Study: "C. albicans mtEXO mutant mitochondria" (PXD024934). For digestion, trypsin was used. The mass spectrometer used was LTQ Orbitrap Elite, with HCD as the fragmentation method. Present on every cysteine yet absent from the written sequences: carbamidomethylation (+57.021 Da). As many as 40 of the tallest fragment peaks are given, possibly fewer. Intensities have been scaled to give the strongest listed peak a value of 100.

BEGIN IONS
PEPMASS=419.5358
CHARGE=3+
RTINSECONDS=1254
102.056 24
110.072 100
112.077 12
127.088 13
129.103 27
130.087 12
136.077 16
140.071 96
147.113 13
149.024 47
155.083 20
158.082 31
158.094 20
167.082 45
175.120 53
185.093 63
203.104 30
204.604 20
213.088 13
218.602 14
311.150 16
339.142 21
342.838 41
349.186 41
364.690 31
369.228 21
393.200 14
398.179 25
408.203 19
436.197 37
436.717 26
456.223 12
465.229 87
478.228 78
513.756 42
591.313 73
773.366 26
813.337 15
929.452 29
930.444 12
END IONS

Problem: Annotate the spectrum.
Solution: 110.072 = imm. H, 465.229 = y9^2+, 478.228 = y4, 591.313 = y5, 175.120 = y1, 513.756 = y10^2+, 349.186 = y3, 342.838 = y10^3+, 436.197 = internal PGSGH, 364.690 = y6^2+, 203.104 = a2, 929.452 = y9, 436.717 = y8^2+, 102.056 = a1, 339.142 = internal GSGH, 155.083 = internal PG, 158.094 = y1-NH3, 393.200 = y7^2+, 213.088 = b2-H2O, 127.088 = internal PG-CO, 456.223 = y9-H2O^2+

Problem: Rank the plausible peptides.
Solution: ETPGSGHIESSR
Probability: 0.99
Close rivals: -